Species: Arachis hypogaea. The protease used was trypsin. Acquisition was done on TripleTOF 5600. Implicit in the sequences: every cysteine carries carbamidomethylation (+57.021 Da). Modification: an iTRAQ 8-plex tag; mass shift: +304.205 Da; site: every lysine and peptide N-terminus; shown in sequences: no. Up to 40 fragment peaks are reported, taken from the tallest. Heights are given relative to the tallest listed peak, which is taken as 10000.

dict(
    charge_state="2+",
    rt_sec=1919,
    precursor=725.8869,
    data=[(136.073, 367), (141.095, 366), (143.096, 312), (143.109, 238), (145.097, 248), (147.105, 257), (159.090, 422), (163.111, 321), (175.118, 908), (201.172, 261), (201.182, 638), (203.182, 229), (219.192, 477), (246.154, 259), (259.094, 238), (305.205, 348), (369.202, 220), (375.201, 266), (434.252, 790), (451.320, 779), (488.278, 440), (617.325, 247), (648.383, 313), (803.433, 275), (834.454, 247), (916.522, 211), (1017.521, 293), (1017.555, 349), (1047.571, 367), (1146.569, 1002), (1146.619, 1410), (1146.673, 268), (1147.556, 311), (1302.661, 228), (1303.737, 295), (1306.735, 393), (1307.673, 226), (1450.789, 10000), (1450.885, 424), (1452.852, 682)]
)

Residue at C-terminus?
R (arginine).

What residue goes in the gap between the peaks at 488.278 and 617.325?
The step is 129.047; glutamate (E) has residue mass 129.043 and matches it.

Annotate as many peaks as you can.
159.090 imm W | 175.118 y1+ | 375.201 y3+ | 434.252 b1+ | 488.278 y4+ | 617.325 y5+ | 648.383 b3+ | 834.454 b4+ | 1017.521 y8+

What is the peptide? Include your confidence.
ETLWELAER
Confidence: 0.99

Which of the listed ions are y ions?
y1, y3, y4, y5 and y8.